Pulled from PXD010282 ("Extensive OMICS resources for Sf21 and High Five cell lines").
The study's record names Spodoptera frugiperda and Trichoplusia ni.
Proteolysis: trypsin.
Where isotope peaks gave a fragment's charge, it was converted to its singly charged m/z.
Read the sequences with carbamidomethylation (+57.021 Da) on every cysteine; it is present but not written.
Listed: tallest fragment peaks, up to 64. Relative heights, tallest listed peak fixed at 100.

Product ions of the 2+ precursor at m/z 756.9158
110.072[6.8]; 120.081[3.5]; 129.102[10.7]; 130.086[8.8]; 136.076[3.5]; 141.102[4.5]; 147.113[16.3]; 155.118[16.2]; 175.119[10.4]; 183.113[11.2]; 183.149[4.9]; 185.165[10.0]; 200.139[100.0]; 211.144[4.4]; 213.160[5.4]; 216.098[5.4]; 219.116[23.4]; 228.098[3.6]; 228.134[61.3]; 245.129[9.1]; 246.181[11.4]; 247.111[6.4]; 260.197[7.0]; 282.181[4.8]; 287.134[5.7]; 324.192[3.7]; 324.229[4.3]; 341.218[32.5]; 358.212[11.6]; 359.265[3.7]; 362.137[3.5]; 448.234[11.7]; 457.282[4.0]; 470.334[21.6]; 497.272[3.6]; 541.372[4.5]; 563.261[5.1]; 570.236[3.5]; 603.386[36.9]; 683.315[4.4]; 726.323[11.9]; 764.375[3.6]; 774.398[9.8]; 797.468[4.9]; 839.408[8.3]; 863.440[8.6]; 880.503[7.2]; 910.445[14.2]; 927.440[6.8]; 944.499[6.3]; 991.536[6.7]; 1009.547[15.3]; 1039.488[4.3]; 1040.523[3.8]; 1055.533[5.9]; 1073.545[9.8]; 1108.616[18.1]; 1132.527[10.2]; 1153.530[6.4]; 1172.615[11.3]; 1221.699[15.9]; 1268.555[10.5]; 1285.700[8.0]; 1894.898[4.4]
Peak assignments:
* 110.07 = imm(H)
* 120.08 = imm(F)
* 129.10 = y1-18
* 130.09 = y1-17
* 147.11 = y1
* 185.17 = internal LV-28
* 200.14 = a2
* 213.16 = internal LV
* 228.13 = b2
* 245.13 = internal PF
* 246.18 = y2
* 324.19 = b3-17
* 341.22 = b3
* 358.21 = internal PFI
* 359.27 = y3
* 457.28 = internal PFIV
* 603.39 = y5
* 797.47 = y7
* 880.50 = y8-64
* 910.45 = b8
* 944.50 = y8
* 1009.55 = y9-64
* 1055.53 = y9-18
* 1073.55 = y9
* 1108.62 = y10-64
* 1172.62 = y10
* 1221.70 = y11-64
* 1285.70 = y11
Putative IDs:
- NILVEM[+15.9949]GHPFIVK [99%]
Modified residues: oxidation on M6 | Elemental formula: C70H113N17O18S | Monoisotopic mass: 1511.8170 Da | Mass error: +0.0 ppm | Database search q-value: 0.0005